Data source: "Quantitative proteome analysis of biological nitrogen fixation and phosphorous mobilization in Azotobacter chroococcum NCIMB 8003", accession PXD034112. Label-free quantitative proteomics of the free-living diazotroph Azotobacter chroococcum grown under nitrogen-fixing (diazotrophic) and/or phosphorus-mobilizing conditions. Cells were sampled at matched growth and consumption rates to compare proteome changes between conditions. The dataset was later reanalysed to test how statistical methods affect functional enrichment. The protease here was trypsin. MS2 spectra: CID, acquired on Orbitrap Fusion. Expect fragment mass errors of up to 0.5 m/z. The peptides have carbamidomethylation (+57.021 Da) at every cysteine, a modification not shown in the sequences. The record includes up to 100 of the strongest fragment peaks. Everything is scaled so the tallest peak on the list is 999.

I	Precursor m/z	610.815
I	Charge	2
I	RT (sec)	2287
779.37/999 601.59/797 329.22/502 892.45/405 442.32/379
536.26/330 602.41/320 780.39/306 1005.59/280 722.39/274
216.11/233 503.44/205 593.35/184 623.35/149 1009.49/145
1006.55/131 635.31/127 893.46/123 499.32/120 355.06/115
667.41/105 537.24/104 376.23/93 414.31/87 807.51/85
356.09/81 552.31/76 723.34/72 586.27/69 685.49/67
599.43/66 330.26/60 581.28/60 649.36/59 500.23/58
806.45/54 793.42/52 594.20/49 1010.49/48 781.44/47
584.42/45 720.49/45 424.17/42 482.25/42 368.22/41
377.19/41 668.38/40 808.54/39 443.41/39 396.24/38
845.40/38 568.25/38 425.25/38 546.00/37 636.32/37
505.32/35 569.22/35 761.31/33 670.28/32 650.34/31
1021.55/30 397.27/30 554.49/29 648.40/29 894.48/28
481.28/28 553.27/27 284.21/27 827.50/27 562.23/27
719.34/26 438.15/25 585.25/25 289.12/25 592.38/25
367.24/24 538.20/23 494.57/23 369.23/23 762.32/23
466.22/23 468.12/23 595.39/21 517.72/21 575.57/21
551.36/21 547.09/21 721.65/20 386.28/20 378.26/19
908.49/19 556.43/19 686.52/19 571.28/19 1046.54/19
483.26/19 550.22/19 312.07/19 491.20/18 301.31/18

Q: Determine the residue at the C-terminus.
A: Arginine (R)

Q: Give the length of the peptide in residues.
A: Residue count: 11.

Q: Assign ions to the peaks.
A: y(2) at 289.12; y(3) at 376.23; y(4) at 536.26; y(5) at 635.31; y(6) at 722.39; y(7) at 779.37; y(8) at 892.45; y(9) at 1005.59; y(9)(2+) at 503.44; b(2) at 216.11; b(3) at 329.22; b(4) at 442.32; b(5) at 499.32; b(6) at 586.27; b(7) at 685.49; b(8) at 845.40; b(10) at 1046.54; b(5)-H2O at 481.28; b(5)-NH3 at 482.25; b(6)-H2O at 568.25; b(7)-H2O at 667.41; b(8)-H2O at 827.50; a(4) at 414.31; parent-H2O(2+) at 601.59; b(4) M+1 at 443.41; y(4) M+1 at 537.24; y(5) M+1 at 636.32; b(7) M+1 at 686.52; y(6) M+1 at 723.34; y(7) M+1 at 780.39; y(8) M+1 at 893.46; y(9) M+1 at 1006.55

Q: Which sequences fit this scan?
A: SQLLGSVCSNR
Estimated probability: 99%

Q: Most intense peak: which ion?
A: At m/z 779.37: y(7), corresponding to the last 7 residues (GSVCSNR), charge 1+.

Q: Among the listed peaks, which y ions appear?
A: y2, y3, y4, y5, y6, y7, y8 and y9.

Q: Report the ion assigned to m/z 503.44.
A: It is y(9)(2+) at m/z 503.44: the last 9 residues (LLGSVCSNR), charge 2+.

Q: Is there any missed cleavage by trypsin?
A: Missed cleavages: none.